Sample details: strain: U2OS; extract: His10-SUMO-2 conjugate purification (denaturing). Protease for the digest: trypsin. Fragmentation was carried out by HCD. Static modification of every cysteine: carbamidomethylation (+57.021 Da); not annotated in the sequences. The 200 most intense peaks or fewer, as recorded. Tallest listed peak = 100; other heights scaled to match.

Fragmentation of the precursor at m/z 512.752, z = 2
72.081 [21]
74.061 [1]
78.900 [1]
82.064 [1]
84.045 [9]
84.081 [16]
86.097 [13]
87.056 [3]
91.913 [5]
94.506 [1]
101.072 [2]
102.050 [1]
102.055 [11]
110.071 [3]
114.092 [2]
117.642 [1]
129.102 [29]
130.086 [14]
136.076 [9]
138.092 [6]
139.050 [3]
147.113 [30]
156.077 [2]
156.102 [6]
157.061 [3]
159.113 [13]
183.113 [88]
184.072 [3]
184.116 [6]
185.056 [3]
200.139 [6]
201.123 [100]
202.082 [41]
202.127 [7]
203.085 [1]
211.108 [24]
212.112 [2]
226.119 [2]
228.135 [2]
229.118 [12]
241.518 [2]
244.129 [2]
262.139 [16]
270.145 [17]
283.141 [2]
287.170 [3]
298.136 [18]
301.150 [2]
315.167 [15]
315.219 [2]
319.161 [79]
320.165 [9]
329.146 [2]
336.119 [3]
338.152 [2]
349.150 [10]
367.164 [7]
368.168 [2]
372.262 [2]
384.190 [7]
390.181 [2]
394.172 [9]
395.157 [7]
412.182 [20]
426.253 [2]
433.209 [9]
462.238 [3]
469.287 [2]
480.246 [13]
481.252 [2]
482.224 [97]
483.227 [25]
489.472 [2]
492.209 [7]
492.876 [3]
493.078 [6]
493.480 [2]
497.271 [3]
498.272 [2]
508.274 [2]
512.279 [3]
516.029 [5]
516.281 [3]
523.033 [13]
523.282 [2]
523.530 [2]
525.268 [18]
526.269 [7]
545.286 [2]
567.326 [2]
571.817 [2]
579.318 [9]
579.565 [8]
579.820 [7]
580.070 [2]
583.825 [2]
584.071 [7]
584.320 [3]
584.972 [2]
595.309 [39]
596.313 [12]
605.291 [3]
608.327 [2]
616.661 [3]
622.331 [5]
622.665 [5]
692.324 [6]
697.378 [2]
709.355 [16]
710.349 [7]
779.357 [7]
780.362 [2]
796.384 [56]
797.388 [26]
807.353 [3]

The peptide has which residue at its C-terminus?
Residue: lysine (K).

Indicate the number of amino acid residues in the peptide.
The peptide has 9 residues.

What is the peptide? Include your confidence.
1) EVSNIYGDK - very high

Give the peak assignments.
147.113 [y1+]; 262.139 [y2+]; 319.161 [y3+]; 482.224 [y4+]; 595.309 [y5+]; 709.355 [y6+]; 796.384 [y7+]; 229.118 [b2+]; 129.102 [y1-H2O+]; 130.086 [y1-NH3+]; 244.129 [y2-H2O+]; 301.150 [y3-H2O+]; 692.324 [y6-NH3+]; 779.357 [y7-NH3+]; 390.181 [y7-NH3++]; 211.108 [b2-H2O+]; 298.136 [b3-H2O+]; 412.182 [b4-H2O+]; 525.268 [b5-H2O+]; 102.055 [a1+]; 201.123 [a2+]; 184.072 [int. SN-H2O]; 200.139 [int. NI-CO]; 202.082 [int. SN]; 228.135 [int. NI]; 315.167 [int. SNI]; 336.119 [int. YGD]; 72.081 [V immonium]; 84.045 [E-H2O immonium]; 84.081 [K-NH3 immonium]; 86.097 [L/I immonium]; 87.056 [N immonium]; 136.076 [Y immonium]; 202.127 [a2+ 13C]; 203.085 [int. SN 13C]; 212.112 [b2-H2O+ 13C]; 320.165 [y3+ 13C]; 483.227 [y4+ 13C]; 526.269 [b5-H2O+ 13C]; 596.313 [y5+ 13C]; 780.362 [y7-NH3+ 13C]; 797.388 [y7+ 13C]

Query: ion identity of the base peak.
m/z 201.123 is labelled a2+, which refers to the first 2 residues (EV), charge 1+, minus CO.

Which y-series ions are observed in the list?
y1, y2, y3, y4, y5, y6 and y7.

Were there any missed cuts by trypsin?
Count: 0.